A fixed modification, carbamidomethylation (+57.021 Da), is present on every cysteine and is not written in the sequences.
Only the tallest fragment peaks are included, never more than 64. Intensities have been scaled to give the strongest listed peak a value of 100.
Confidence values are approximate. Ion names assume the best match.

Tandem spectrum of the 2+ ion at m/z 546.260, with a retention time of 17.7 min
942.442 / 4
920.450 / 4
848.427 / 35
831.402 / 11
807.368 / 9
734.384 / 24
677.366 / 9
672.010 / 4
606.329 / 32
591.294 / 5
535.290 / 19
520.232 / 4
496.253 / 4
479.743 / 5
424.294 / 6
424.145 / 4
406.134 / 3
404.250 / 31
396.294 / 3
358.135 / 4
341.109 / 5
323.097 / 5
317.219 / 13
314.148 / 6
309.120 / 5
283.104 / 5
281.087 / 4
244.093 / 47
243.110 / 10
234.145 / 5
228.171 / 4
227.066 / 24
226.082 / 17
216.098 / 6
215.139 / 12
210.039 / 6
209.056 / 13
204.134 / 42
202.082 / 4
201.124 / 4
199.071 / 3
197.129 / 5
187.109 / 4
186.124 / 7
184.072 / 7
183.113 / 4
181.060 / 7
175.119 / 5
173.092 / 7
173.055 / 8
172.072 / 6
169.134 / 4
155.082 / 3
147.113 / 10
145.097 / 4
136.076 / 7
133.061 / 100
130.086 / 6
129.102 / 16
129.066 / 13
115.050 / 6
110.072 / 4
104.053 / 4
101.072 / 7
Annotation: y1 = 147.113, y2 = 204.134, y3 = 317.219, y4 = 404.250, y5 = 535.290, y6 = 606.329, y7 = 677.366, y8 = 734.384, y9 = 848.427, b2 = 244.093, b3 = 358.135, y1-H2O = 129.102, y1-NH3 = 130.086, y2-H2O = 186.124, y2-NH3 = 187.109, y9-NH3 = 831.402, y10-H2O^2+ = 479.743, b2-H2O = 226.082, b2-NH3 = 227.066, b3-NH3 = 341.109, a2 = 216.098, internal GA = 129.066, internal NG = 172.072, internal SL-H2O = 183.113, internal SL = 201.124, internal QN = 243.110, internal NGAA = 314.148, imm Q = 101.072, imm M = 104.053
Best match: DQNGAAMSLGK (0.99)
Theoretical neutral mass: 1090.5077 Da | Matched intensity: 60% | Bond coverage: 9 of 10 | Stretches of unproven order: D1-Q2

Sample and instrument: The proteins had been digested by trypsin. Instrument and fragmentation method: Q Exactive HF, HCD.